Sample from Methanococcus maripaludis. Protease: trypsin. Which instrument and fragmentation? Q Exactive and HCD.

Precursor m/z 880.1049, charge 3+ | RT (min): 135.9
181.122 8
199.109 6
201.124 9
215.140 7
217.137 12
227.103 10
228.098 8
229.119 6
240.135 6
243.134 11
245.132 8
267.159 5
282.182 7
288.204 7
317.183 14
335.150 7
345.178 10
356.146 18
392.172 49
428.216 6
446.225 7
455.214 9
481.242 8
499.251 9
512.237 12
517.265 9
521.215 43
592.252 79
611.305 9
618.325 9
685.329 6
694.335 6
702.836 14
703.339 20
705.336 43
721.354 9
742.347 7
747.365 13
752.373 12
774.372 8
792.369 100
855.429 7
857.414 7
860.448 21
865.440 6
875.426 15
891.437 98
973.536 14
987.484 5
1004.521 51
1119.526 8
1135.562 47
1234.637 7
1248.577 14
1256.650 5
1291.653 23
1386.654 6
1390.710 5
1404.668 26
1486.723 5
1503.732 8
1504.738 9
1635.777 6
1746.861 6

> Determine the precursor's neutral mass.
M = (m/z − 1.00728) × 3 = 2637.293 Da.

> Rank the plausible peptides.
- STGVTAGFATPEEVGVMIVSLAEGC[+57.0215]R (prob. 99%)

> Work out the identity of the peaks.
335.150 = y2 | 392.172 = y3 | 521.215 = y4 | 592.252 = y5 | 705.336 = y6 | 792.369 = y7 | 891.437 = y8 | 1004.521 = y9 | 1135.562 = y10 | 1234.637 = y11 | 1291.653 = y12 | 1390.710 = y13 | 345.178 = b4 | 446.225 = b5 | 517.265 = b6 | 721.354 = b8 | 1119.526 = b12 | 1248.577 = b13 | 1404.668 = b15 | 1503.732 = b16 | 228.098 = b3-18 | 428.216 = b5-18 | 499.251 = b6-18 | 703.339 = b8-18 | 875.426 = b10-18 | 1386.654 = b15-18 | 317.183 = a4 | 199.109 = TP internal | 201.124 = VT internal | 217.137 = MI-28 internal | 227.103 = PE internal | 229.119 = EV internal | 245.132 = MI internal | 356.146 = PEE internal | 455.214 = PEEV internal | 512.237 = PEEVG internal | 611.305 = PEEVGV internal | 1504.738 = b16+i

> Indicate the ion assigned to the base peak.
The ion observed at m/z 792.369 is y7. It represents the last 7 residues (SLAEGCR), charge 1+.

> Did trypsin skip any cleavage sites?
Zero.

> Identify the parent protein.
Methanogenesis marker 14 protein (H0S71_02800, A0A7J9NPY3), residues 136 to 161 (not unique: other genes encoding it, 7).